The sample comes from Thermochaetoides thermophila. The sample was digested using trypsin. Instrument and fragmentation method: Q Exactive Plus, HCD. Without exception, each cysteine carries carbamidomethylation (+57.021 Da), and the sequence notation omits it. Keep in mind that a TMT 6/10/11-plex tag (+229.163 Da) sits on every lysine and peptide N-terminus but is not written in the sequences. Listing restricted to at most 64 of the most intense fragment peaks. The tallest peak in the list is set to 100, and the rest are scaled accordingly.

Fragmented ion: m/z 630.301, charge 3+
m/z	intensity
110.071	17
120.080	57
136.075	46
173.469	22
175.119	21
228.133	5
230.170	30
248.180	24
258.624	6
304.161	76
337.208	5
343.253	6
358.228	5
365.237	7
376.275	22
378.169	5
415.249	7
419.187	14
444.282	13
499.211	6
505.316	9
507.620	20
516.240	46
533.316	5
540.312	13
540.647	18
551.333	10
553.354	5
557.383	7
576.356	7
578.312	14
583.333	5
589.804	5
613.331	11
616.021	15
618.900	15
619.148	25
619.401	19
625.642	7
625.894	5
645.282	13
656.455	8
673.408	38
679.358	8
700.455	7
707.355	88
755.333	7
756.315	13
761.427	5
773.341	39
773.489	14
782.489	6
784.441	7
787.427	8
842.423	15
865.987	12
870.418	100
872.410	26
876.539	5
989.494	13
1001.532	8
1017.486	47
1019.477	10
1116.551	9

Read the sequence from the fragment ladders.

The precursor at m/z 630.301 with charge 3+ has a neutral mass of 1887.881 Da.

y ladder, read from the C-terminal end, beginning with water plus a proton (19.018):
y1 175.119: +156.101 = R
y2 304.161: +129.042 = E
y3 419.187: +115.026 = a gap consistent with D
y4 516.240: +97.053 = P
y5 645.282: +129.042 = E
y6 773.341: +128.059 = Q
y7 872.410: +99.069 = V
y8 1019.477: +147.067 = F
The gap from the last y ion to the whole peptide (MH+) is 869.41, which corresponds to an open gap

The b-ion series, read from the N-terminus, with a start of 1.007 (one proton):
b1 358.228: +357.221 = Q with the terminal +229.16
b2 415.249: +57.021 = G
b3 578.312: +163.063 = Y
b4 707.355: +129.043 = E
b5 870.418: +163.063 = Y
b6 1017.486: +147.068 = F
b7 1116.551: +99.065 = V

The steps fix QGYEYFVQEP{115.026}ER, where a mass stands for residues that they leave open.

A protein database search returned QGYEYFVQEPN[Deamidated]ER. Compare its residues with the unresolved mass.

The gap of 115.026 is N[Deamidated], calculated 115.027.
Total: 1887.884 Da calculated, 1887.881 Da from the precursor.

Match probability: 99%
What each peak is:
175.119 y1 +R
304.161 y2 +E
419.187 y3 +N[Deamidated]
516.240 y4 +P
258.624 y4 2+
645.282 y5 +E
773.341 y6 +Q
872.410 y7 +V
1019.477 y8 +F
358.228 b1 +Q
415.249 b2 +G
578.312 b3 +Y
707.355 b4 +E
870.418 b5 +Y
1017.486 b6 +F
1116.551 b7 +V
499.211 y4-NH3
755.333 y6-H2O
756.315 y6-NH3
378.169 y6-H2O 2+
679.358 a4
842.423 a5
989.494 a6
228.133 internal VQ
120.080 immonium F
136.075 immonium Y
230.170 intact tag